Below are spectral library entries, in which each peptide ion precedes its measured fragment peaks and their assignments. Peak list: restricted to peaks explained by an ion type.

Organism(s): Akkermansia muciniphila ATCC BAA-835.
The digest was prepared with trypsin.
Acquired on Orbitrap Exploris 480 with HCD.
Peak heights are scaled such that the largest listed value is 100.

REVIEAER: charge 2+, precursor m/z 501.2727
[102.0551, 7] "imm(E)"
[112.0870, 8] "imm(R-NH3)"
[157.1086, 8] "y1-H2O"
[158.0928, 10] "y1-NH3"
[175.1187, 56] "y1"
[269.1238, 7] "b2-NH3"
[287.1356, 5] "y2-NH3"
[358.1709, 5] "y3-NH3"
[375.1996, 21] "y3"
[385.2202, 5] "b3"
[492.2703, 12] "precursor-H2O^2+"
[492.7586, 100] "precursor-NH3^2+"
[498.3019, 6] "b4"
[599.3506, 7] "a5"
[610.3209, 7] "b5-NH3"
[617.3284, 8] "y5"
[627.3455, 37] "b5"
[670.3853, 5] "a6"
[698.3820, 19] "b6"
[716.3928, 21] "y6"
[799.4297, 20] "a7"
[810.3965, 5] "b7-NH3"
[827.4257, 42] "b7"
[845.4379, 35] "y7"
Estimated probability: 99%

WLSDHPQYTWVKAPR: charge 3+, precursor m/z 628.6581
[110.0713, 60] "imm(H)"
[136.0757, 47] "imm(Y)"
[159.0917, 100] "imm(W)"
[255.1483, 21] "y2-NH3"
[272.1751, 52] "y2"
[343.2083, 24] "y3"
[471.3043, 50] "y4"
[570.3740, 38] "y5"
[622.9819, 31] "precursor-NH3^3+"
[792.8995, 60] "y13^2+"
[849.4428, 38] "y14^2+"
[1245.6731, 34] "y10"
Estimated probability: 99%

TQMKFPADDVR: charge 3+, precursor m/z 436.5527
[101.0709, 6] "imm(Q)"
[104.0528, 6] "imm(M)"
[120.0806, 17] "imm(F)"
[158.0917, 5] "y1-NH3"
[175.1190, 21] "y1"
[212.1022, 5] "b2-H2O"
[230.1135, 24] "b2"
[260.1429, 15] "internal MK"
[274.1874, 71] "y2"
[336.6693, 15] "y6^2+"
[389.2117, 17] "y3"
[399.1496, 8] "internal PADD"
[407.2118, 17] "internal MKF"
[410.2044, 7] "y7^2+"
[504.2416, 32] "y4"
[575.2778, 31] "y5"
[594.7955, 6] "y10-H2O^2+"
[595.2874, 12] "y10-NH3^2+"
[618.3049, 5] "b5-H2O"
[636.3174, 9] "b5"
[654.3289, 7] "precursor^2+"
[672.3312, 100] "y6"
[819.3994, 43] "y7"
[947.4932, 5] "y8"
Estimated probability: 99%